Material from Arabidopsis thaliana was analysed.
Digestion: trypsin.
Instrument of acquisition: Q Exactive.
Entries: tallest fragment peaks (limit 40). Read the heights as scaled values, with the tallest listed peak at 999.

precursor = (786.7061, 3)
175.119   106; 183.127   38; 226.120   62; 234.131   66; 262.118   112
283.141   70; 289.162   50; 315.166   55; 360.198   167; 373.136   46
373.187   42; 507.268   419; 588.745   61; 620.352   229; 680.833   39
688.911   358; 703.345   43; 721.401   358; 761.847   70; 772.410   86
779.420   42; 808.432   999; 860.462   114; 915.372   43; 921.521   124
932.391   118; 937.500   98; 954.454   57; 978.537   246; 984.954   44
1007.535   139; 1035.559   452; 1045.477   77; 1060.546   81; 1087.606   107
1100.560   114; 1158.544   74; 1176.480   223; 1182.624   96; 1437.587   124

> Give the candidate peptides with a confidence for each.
{"FNKPSEN[Deamidated]GEGDFGGLSTLFANR": "90%"}

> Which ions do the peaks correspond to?
175.119 y1; 289.162 y2; 360.198 y3; 507.268 y4; 620.352 y5; 721.401 y6; 808.432 y7; 921.521 y8; 978.537 y9; 1035.559 y10; 1182.624 y11; 984.954 y19(2+); 262.118 b2; 703.345 b6; 1176.480 b11; 588.745 b11(2+); 1437.587 b14; 373.187 b3-NH3; 315.166 internal GGLS

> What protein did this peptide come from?
Putative transcription elongation factor SPT5 homolog 1 (At4g08350, Q9STN3), residues 400 to 421.

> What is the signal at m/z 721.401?
That peak, m/z 721.401, is y6: the last 6 residues (TLFANR), charge 1+.